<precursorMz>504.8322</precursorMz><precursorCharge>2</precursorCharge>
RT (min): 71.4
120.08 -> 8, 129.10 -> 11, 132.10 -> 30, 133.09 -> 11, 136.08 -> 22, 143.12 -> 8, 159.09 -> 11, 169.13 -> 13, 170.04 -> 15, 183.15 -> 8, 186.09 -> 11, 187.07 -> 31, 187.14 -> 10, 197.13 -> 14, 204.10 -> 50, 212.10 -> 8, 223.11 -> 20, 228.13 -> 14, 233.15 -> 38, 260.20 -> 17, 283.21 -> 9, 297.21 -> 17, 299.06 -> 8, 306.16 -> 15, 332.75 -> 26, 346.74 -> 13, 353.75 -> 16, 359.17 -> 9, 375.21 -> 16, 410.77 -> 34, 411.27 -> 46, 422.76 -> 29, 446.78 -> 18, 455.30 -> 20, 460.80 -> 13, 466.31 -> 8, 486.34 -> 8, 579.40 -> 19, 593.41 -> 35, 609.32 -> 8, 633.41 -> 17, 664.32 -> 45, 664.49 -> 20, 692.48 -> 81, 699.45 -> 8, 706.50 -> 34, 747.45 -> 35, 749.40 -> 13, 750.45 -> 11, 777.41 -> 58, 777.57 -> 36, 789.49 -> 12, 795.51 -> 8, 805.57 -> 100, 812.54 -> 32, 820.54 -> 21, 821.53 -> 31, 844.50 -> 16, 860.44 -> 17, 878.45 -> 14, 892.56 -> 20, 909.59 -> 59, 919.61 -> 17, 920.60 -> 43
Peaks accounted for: y2+ 204.10, y6+ 699.45, y7+ 812.54, y8+ 909.59, y8++ 455.30, b2+ 197.13, b4+ 466.31, b5+ 579.40, b6+ 692.48, b6++ 346.74, b7+ 805.57, b8+ 919.61, y2-H2O+ 186.09, y2-NH3+ 187.07, y7-NH3+ 795.51, y8-NH3+ 892.56, y8-NH3++ 446.78, a2+ 169.13, a6+ 664.49, a7+ 777.57, int. PIRLI 593.41, int. PIRLII 706.50
Potential peptides:
#1 VPIRLIINA (prob. 0.99)
PTMs: none
Elemental formula: C47H85N13O11
Calculated mass: 1007.6492 Da
Intensity explained: 44%
Bonds covered: 8 of 8
Protein: Centrosomal protein of 192 kDa (CEP192, Q8TEP8)
Position in protein: 1530-1538
Species: Homo sapiens

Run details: The analysed material came from Homo sapiens. The sample: extract: HLA-I bound peptides (immunoprecipitation). The peptides under study were measured in the absence of a protease digestion step. The spectra come from Orbitrap Fusion Lumos, and fragmentation was by HCD.